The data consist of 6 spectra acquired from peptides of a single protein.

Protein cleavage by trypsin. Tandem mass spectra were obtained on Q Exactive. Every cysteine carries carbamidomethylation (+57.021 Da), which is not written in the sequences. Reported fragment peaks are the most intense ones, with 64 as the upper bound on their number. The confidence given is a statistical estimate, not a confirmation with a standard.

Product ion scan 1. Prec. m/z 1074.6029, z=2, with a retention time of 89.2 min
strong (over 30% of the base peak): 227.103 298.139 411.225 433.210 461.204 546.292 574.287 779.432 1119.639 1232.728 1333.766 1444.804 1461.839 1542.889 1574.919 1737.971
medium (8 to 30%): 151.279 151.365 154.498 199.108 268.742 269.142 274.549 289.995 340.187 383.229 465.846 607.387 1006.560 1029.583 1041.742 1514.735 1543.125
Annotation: y5 = 607.387, y7 = 779.432, y9 = 1006.560, y10 = 1119.639, y11 = 1232.728, y12 = 1333.766, y13 = 1461.839, y14 = 1574.919, y15 = 1737.971, b3 = 340.187, b4 = 411.225, b5 = 574.287, y13-NH3 = 1444.804, a4 = 383.229, a5 = 546.292, internal PE-CO = 199.108, internal PE = 227.103, internal PEA = 298.139, internal IGDF = 433.210, internal PEAY = 461.204
Possible peptides: {"IPEAYLQTIINIGDFSLIK": "firm"}

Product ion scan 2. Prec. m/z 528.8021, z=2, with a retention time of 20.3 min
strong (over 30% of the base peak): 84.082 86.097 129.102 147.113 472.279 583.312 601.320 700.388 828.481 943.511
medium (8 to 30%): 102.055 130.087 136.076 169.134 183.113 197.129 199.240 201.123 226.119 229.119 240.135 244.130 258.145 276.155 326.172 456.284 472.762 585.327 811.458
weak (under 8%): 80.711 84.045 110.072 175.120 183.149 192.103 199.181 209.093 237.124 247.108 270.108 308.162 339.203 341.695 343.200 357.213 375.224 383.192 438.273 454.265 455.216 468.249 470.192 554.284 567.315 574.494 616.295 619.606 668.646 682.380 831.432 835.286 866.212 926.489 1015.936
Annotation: y1 = 147.113, y2 = 276.155, y3 = 375.224, y4 = 472.279, y5 = 601.320, y6 = 700.388, y7 = 828.481, y8 = 943.511, b2 = 229.119, b3 = 357.213, b4 = 456.284, b5 = 585.327, b6 = 682.380, b6 2+ = 341.695, y1-H2O = 129.102, y1-NH3 = 130.087, y2-H2O = 258.145, y4-H2O = 454.265, y5-H2O = 583.312, y7-NH3 = 811.458, y8-NH3 = 926.489, b3-H2O = 339.203, b4-H2O = 438.273, b5-H2O = 567.315, a2 = 201.123, internal PV-CO = 169.134, internal PV = 197.129, internal DK = 244.130, internal VEP-H2O = 308.162, internal VEP = 326.172, internal DKV = 343.200, internal EPVE = 455.216, imm. E-H2O = 84.045, imm. K-NH3 = 84.082, imm. L/I = 86.097, imm. E = 102.055
Possible peptides: {"IDKVEPVEK": "firm"}

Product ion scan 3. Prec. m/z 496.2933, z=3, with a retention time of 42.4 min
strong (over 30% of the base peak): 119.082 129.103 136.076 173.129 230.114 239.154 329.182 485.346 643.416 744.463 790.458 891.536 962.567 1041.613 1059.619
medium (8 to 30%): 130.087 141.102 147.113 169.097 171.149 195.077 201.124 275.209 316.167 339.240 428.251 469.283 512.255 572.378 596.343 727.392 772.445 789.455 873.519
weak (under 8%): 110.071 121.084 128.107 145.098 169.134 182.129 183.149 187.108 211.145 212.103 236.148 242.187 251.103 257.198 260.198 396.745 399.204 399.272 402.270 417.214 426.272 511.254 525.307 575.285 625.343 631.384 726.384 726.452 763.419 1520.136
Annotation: y1 = 147.113, y2 = 275.209, y4 = 485.346, y5 = 572.378, y6 = 643.416, y7 = 744.463, y8 = 891.536, y9 = 962.567, y10 = 1059.619, b2 = 230.114, b3 = 329.182, b4 = 428.251, b5 = 525.307, b6 = 596.343, y1-H2O = 129.103, y1-NH3 = 130.087, y2-H2O = 257.198, y7-H2O = 726.452, y8-H2O = 873.519, y10-H2O = 1041.613, b2-H2O = 212.103, b7-NH3 = 726.384, internal PA-CO = 141.102, internal PA = 169.097, internal PL-CO = 183.149, internal PL = 211.145, internal LK = 242.187, internal PAF = 316.167, internal PLK = 339.240, internal PAFT = 417.214, internal SPLK = 426.272, internal PAFTAS = 575.285
Possible peptides: {"TQVVPAFTASPLKK": "firm"}

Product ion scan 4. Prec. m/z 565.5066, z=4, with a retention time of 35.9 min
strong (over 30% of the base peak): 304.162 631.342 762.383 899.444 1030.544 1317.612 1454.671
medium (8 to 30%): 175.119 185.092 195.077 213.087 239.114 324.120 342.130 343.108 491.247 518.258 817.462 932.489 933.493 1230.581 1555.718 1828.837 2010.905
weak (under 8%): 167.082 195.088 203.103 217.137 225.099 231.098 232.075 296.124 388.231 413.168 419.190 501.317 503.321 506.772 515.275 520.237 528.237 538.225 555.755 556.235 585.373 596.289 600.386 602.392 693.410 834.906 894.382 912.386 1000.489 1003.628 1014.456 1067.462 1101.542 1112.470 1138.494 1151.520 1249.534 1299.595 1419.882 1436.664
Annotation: y1 = 175.119, y2 = 304.162, y3 = 419.190, y4 = 518.258, y5 = 631.342, y6 = 762.383, y7 = 899.444, y8 = 1000.489, y9 = 1101.542, y10 = 1230.581, y11 = 1317.612, y12 = 1454.671, y13 = 1555.718, y14 2+ = 834.906, y15 = 1828.837, b2 = 231.098, y11-H2O = 1299.595, y12-H2O = 1436.664, y17-H2O = 2010.905, b2-H2O = 213.087, b3-H2O = 342.130, b4-H2O = 413.168, a2 = 203.103, internal HS = 225.099, internal AC = 232.075, internal TH = 239.114
Possible peptides: {"ETEACLTHSETTHMLVDER": "firm"}

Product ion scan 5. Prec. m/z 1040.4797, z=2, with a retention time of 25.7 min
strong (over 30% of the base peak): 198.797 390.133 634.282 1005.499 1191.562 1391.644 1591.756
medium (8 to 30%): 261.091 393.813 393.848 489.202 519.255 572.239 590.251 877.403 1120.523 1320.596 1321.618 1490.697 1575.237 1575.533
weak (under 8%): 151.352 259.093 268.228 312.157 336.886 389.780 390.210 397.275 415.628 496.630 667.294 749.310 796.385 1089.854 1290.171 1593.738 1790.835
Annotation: y3 = 390.210, y4 = 519.255, y5 = 634.282, y6 = 749.310, y7 = 877.403, y8 = 1005.499, y9 = 1120.523, y10 = 1191.562, y11 = 1320.596, y12 = 1391.644, y13 = 1490.697, y14 = 1591.756, y14 2+ = 796.385, b2 = 261.091, b3 = 390.133, b4 = 489.202, b5 = 590.251, b5-H2O = 572.239, internal EE = 259.093
Possible peptides: {"MEEVTVAEADKKDDENTR": "firm"}

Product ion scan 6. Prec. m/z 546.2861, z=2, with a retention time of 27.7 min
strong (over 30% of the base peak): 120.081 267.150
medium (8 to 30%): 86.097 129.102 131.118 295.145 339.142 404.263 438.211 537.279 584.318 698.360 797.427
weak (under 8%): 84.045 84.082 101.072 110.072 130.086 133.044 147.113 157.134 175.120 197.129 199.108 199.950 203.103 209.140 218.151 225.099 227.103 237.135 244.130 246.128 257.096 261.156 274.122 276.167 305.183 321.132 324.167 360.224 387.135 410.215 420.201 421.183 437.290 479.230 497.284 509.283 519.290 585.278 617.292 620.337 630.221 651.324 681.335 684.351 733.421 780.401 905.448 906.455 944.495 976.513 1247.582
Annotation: y1 = 147.113, y2 = 261.156, y3 = 360.224, y4 = 497.284, y5 = 584.318, y6 = 698.360, y7 = 797.427, y8 = 944.495, b2 = 295.145, y1-H2O = 129.102, y1-NH3 = 130.086, y2-NH3 = 244.130, y6-NH3 = 681.335, y7-NH3 = 780.401, a2 = 267.150, precursor-H2O 2+ = 537.279, internal HV-CO = 209.140, internal SH = 225.099, internal HV = 237.135, internal NSH-H2O = 321.132, internal SHV = 324.167, internal NSH = 339.142, internal VNSH = 438.211, imm. K-NH3 = 84.082, imm. H = 110.072, imm. F = 120.081
Possible peptides: {"FFVNSHVNK": "firm"}
Probably co-isolated: ICPECGGELTDTRK/3 at m/z 545.92, with b2 = 274.122, y3 = 404.263, y4 = 519.290, y5 = 620.337, y6 = 733.421, y9 = 976.513

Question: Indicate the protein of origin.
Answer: AMP-binding enzyme (FUT82_16200, A0A0B7GZZ9, Treponema phagedenis).

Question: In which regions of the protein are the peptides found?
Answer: ETEACLTHSETTHMLVDER (99-117), IPEAYLQTIINIGDFSLIK (122-140), TQVVPAFTASPLKK (264-277), MEEVTVAEADKKDDENTR (485-502), FFVNSHVNK (534-542), IDKVEPVEK (546-554).

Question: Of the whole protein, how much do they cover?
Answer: 88 of 581 residues, which is 15%.